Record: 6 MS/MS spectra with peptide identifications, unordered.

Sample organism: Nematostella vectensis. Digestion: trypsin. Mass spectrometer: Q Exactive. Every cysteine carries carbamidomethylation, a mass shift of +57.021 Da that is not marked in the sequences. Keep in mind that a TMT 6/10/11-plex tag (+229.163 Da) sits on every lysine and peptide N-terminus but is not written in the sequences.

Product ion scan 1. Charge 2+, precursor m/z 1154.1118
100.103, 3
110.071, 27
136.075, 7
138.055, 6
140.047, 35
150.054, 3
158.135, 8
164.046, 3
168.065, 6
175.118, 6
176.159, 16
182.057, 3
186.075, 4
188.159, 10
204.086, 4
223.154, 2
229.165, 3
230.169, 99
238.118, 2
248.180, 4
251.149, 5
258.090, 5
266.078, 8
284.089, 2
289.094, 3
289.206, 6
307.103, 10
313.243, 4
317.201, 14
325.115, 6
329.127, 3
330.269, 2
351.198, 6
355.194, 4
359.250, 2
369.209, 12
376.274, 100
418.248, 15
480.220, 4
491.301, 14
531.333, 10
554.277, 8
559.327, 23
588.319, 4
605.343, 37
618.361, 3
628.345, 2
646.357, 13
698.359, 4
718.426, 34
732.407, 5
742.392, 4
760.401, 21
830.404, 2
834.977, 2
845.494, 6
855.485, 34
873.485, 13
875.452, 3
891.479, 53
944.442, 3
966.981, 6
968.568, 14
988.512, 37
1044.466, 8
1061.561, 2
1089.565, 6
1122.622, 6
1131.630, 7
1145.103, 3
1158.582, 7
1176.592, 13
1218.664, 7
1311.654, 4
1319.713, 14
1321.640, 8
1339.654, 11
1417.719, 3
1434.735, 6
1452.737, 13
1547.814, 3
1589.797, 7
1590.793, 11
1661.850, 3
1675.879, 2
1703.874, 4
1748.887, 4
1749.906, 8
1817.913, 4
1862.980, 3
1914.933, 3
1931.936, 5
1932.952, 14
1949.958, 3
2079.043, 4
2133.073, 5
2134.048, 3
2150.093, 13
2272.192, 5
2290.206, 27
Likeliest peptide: SEISNLDTSYLHLNDK (confidence 99%)
Theoretical neutral mass: 2306.2160 Da | Precursor error: -3.0 ppm | Explained intensity: 65% | Bond coverage: 14 of 15 | Protein match: ZP domain-containing protein (NEMVEDRAFT_v1g245496, A7SIJ9) | Protein positions: 59-74 | Neutral mass: 2306.209 Da
Annotation: imm(H) at 110.071, imm(Y) at 136.075, internal LH-CO at 223.154, tag ion at 230.169, internal LH at 251.149, a1 at 289.206, b1 at 317.201, y1-NH3 at 359.250, y1 at 376.274, a2 at 418.248, internal HLND at 480.220, y2 at 491.301, a3 at 531.333, b3 at 559.327, y3-NH3 at 588.319, y3 at 605.343, a4 at 618.361, b4-H2O at 628.345, b4 at 646.357, y4 at 718.426, a5 at 732.407, b5-H2O at 742.392, b5 at 760.401, a6 at 845.494, y5 at 855.485, b6 at 873.485, y6 at 968.568, b7 at 988.512, a8 at 1061.561, b8 at 1089.565, y7 at 1131.630, parent-H2O 2+ at 1145.103, b9-H2O at 1158.582, b9 at 1176.592, y8 at 1218.664, a10 at 1311.654, y9 at 1319.713, b10-H2O at 1321.640, b10 at 1339.654, y10-NH3 at 1417.719, y10 at 1434.735, b11 at 1452.737, y11 at 1547.814, b12 at 1589.797, b12 13C at 1590.793, y12 at 1661.850, y13 at 1748.887, b15-NH3 at 1914.933, b15 at 1931.936

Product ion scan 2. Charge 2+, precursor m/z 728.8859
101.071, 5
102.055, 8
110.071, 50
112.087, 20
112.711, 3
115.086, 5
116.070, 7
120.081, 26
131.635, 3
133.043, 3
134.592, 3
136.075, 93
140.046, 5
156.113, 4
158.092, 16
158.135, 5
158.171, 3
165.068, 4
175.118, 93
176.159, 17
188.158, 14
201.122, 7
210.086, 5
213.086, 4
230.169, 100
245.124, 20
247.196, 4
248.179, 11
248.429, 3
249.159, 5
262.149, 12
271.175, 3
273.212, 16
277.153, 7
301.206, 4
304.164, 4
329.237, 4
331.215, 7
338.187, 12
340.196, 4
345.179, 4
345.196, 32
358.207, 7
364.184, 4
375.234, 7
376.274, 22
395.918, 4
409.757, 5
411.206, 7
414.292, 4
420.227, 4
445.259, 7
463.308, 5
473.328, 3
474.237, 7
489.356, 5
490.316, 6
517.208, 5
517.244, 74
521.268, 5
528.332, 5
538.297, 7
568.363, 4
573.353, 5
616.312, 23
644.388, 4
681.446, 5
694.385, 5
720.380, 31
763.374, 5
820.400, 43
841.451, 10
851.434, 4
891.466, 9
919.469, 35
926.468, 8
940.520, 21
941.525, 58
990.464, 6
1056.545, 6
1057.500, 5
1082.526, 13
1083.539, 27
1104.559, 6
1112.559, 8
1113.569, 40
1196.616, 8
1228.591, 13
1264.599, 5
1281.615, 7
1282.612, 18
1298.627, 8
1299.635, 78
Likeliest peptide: DGDVFGVYLSR (confidence 99%)
Theoretical neutral mass: 1455.7561 Da | Precursor error: +0.8 ppm | Explained intensity: 51% | Bond coverage: 9 of 10 | Neutral mass: 1455.757 Da
Annotation: imm(R-NH3) at 112.087, imm(F) at 120.081, imm(Y) at 136.075, y1-NH3 at 158.092, y1 at 175.118, internal LS at 201.122, tag ion at 230.169, y2-NH3 at 245.124, internal YL-CO at 249.159, y2 at 262.149, internal YL at 277.153, internal VFG at 304.164, b1 at 345.196, y3-NH3 at 358.207, internal YLS at 364.184, y3 at 375.234, b3 at 517.244, y4-NH3 at 521.268, y4 at 538.297, b4 at 616.312, y6 at 694.385, b5 at 763.374, b6 at 820.400, y7 at 841.451, b7 at 919.469, y8 at 940.520, b8 at 1082.526, y10 at 1112.559

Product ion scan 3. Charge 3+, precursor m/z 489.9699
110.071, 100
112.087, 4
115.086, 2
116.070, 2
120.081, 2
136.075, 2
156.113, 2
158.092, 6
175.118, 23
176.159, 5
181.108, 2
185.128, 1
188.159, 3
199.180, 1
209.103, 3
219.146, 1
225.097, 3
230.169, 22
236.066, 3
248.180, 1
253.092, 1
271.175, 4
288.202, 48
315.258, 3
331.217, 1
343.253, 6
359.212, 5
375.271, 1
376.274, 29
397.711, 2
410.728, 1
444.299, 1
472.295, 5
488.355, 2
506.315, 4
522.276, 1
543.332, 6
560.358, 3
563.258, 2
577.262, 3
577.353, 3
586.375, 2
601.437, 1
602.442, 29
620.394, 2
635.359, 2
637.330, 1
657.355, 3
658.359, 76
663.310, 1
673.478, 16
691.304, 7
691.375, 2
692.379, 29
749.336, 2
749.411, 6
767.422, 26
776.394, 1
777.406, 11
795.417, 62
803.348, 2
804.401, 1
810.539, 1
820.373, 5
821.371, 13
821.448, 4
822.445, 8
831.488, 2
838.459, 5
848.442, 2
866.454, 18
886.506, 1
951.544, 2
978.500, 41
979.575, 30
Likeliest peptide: EIADHAIIK (confidence 99%)
Theoretical neutral mass: 1466.8863 Da | Precursor error: +1.1 ppm | Explained intensity: 62% | Bond coverage: 7 of 8 | Protein match: acetate--CoA ligase (NEMVEDRAFT_v1g184779, A7S2B4) | Protein positions: 215-223 | Neutral mass: 1466.888 Da
Annotation: imm(H) at 110.071, internal HA-CO at 181.108, internal IA at 185.128, internal HA at 209.103, internal DH-CO at 225.097, tag ion at 230.169, internal DH at 253.092, a1 at 331.217, b1 at 359.212, y1 at 376.274, a2 at 444.299, b2 at 472.295, b3 at 543.332, y3 at 602.442, b4 at 658.359, y4 at 673.478, a5 at 767.422, b5-H2O at 777.406, b5 at 795.417, y5 at 810.539, a6 at 838.459, b6-H2O at 848.442, b6 at 866.454, y7-NH3 at 979.575

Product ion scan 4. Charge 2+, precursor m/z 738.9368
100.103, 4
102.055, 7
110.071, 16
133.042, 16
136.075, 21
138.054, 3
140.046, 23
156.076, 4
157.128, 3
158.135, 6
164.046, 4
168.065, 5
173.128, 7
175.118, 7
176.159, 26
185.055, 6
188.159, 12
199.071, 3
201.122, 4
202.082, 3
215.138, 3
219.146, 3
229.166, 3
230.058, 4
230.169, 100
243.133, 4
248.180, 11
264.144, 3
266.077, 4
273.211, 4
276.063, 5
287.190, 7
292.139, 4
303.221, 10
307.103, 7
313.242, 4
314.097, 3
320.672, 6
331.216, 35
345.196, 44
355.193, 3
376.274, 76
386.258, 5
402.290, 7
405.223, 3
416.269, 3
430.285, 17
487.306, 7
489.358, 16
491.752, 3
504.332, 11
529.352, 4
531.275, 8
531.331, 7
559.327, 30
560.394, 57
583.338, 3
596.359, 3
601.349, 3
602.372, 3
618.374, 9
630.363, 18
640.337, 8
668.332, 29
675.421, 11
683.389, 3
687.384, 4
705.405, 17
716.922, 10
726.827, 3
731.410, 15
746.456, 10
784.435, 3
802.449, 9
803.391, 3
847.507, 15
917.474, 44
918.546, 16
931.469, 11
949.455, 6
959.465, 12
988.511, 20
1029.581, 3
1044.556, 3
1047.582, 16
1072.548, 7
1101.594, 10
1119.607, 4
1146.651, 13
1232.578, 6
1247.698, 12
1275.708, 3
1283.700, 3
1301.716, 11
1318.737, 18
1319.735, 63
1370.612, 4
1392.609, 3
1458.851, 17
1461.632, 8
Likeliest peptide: TVEATADALK (confidence 99%)
Theoretical neutral mass: 1475.8601 Da | Precursor error: -0.7 ppm | Explained intensity: 48% | Bond coverage: 9 of 9 | Protein match: Uncharacterized protein (NEMVEDRAFT_v1g88221, A7RNI7) | Protein positions: 341-350 | Neutral mass: 1475.859 Da
Annotation: imm(E) at 102.055, tag ion at 230.169, a1 at 303.221, b1 at 331.216, y1 at 376.274, a2 at 402.290, b2 at 430.285, y2 at 489.358, a3 at 531.331, b3 at 559.327, y3 at 560.394, a4 at 602.372, b4 at 630.363, y4 at 675.421, b5 at 731.410, y5 at 746.456, b6-H2O at 784.435, b6 at 802.449, y6 at 847.507, b7 at 917.474, y7 at 918.546, b8 at 988.511, y8-H2O at 1029.581, y8 at 1047.582, b9 at 1101.594, y9 at 1146.651

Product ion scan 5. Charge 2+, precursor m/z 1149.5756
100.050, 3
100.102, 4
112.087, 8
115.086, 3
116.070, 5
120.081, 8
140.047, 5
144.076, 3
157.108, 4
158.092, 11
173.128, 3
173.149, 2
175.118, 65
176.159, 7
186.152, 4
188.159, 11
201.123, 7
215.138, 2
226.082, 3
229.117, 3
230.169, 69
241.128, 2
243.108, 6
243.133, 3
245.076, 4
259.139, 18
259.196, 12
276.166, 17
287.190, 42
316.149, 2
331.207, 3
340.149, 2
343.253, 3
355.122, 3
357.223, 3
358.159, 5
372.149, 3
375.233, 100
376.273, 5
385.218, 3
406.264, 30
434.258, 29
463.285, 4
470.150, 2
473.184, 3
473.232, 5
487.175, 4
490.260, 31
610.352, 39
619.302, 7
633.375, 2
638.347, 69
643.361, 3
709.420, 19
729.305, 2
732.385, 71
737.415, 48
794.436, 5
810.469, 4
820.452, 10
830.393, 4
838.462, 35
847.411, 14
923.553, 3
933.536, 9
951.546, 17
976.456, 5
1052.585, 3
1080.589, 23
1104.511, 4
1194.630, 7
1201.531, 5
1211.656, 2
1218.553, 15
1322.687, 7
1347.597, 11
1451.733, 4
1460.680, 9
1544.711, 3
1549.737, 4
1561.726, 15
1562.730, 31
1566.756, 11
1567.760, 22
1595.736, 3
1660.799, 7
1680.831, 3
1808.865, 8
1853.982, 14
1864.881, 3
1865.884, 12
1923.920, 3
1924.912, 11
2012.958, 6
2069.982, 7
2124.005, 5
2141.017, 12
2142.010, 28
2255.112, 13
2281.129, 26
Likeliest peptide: GFGFVTLENQEDLEDVTR (confidence 99%)
Theoretical neutral mass: 2297.1378 Da | Precursor error: -0.5 ppm | Explained intensity: 77% | Bond coverage: 16 of 17 | Protein match: RRM domain-containing protein (NEMVEDRAFT_v1g246176, A7SMB3) | Protein positions: 53-70 | Neutral mass: 2297.137 Da
Annotation: imm(R-NH3) at 112.087, imm(F) at 120.081, y1-H2O at 157.108, y1-NH3 at 158.092, internal VT-CO at 173.128, y1 at 175.118, internal VT at 201.123, internal TL at 215.138, internal DL at 229.117, tag ion at 230.169, internal NQ at 243.108, internal LE at 243.133, internal ED at 245.076, y2-NH3 at 259.139, a1 at 259.196, y2 at 276.166, b1 at 287.190, internal DVT at 316.149, internal EDL-H2O at 340.149, y3-H2O at 357.223, internal EDL at 358.159, internal ENQ at 372.149, y3 at 375.233, a2 at 406.264, b2 at 434.258, a3 at 463.285, internal DLED at 473.184, y4-NH3 at 473.232, internal NQED at 487.175, y4 at 490.260, a4 at 610.352, y5 at 619.302, b4 at 638.347, a5 at 709.420, y6 at 732.385, b5 at 737.415, a6 at 810.469, b6-H2O at 820.452, y7-NH3 at 830.393, b6 at 838.462, y7 at 847.411, a7 at 923.553, b7-H2O at 933.536, b7 at 951.546, y8 at 976.456, b8 at 1080.589, y9 at 1104.511, b9 at 1194.630, y10-NH3 at 1201.531, y10 at 1218.553, b10 at 1322.687, y11 at 1347.597, b11 at 1451.733, y12 at 1460.680, y13-NH3 at 1544.711, b12-NH3 at 1549.737, y13 at 1561.726, b12 at 1566.756, y14 at 1660.799, y16 at 1864.881, b15 at 1923.920

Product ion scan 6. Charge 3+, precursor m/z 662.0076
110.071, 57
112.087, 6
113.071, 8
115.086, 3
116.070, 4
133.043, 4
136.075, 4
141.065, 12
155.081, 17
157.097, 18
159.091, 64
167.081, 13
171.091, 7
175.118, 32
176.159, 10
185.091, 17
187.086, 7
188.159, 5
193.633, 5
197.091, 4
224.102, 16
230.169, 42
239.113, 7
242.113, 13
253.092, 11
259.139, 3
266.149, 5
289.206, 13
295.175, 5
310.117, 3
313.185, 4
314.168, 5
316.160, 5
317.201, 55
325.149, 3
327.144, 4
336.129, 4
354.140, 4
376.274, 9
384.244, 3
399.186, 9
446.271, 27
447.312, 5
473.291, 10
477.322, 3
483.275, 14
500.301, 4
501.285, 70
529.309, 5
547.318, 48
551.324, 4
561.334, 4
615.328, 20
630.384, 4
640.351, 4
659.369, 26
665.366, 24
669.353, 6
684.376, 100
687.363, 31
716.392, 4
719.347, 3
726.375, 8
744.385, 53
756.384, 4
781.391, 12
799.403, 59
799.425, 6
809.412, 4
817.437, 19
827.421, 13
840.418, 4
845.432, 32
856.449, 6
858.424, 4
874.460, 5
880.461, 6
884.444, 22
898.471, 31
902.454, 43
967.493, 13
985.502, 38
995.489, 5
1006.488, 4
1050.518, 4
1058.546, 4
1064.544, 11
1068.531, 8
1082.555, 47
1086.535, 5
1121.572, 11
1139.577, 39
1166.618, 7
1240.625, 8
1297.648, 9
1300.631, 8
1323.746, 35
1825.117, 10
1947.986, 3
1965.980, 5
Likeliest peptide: SPSWGTGPSVDHTLGTR (confidence 99%)
Theoretical neutral mass: 1983.0013 Da | Precursor error: -0.2 ppm | Explained intensity: 81% | Bond coverage: 13 of 16 | Protein match: MAM and LDL-receptor class A domain-containing protein (NEMVEDRAFT_v1g239043, A7RL31) | Protein positions: 2405-2421 | Neutral mass: 1983.001 Da
Annotation: imm(H) at 110.071, imm(R-NH3) at 112.087, internal GP at 155.081, internal PS-CO at 157.097, imm(W) at 159.091, internal PS-H2O at 167.081, y1 at 175.118, internal PS at 185.091, internal GPS-H2O at 224.102, tag ion at 230.169, internal HT at 239.113, internal GPS at 242.113, internal DH at 253.092, y2-NH3 at 259.139, a1 at 289.206, y3-NH3 at 316.160, b1 at 317.201, internal DHT-H2O at 336.129, internal DHT at 354.140, internal PSVD at 399.186, y4 at 446.271, a3 at 473.291, b3-H2O at 483.275, b3 at 501.285, y5-H2O at 529.309, y5 at 547.318, a4 at 659.369, b4-H2O at 669.353, y6 at 684.376, b4 at 687.363, a5 at 716.392, b12 2+ at 719.347, b5-H2O at 726.375, b5 at 744.385, y7-H2O at 781.391, y7 at 799.403, a6 at 817.437, b6-H2O at 827.421, b6 at 845.432, a7 at 874.460, y8-H2O at 880.461, b7-H2O at 884.444, y8 at 898.471, b7 at 902.454, y9-H2O at 967.493, y9 at 985.502, a9 at 1058.546, y10-H2O at 1064.544, b9-H2O at 1068.531, y10 at 1082.555, b9 at 1086.535, y11-H2O at 1121.572, y11 at 1139.577, y12 at 1240.625, y13 at 1297.648, b11 at 1300.631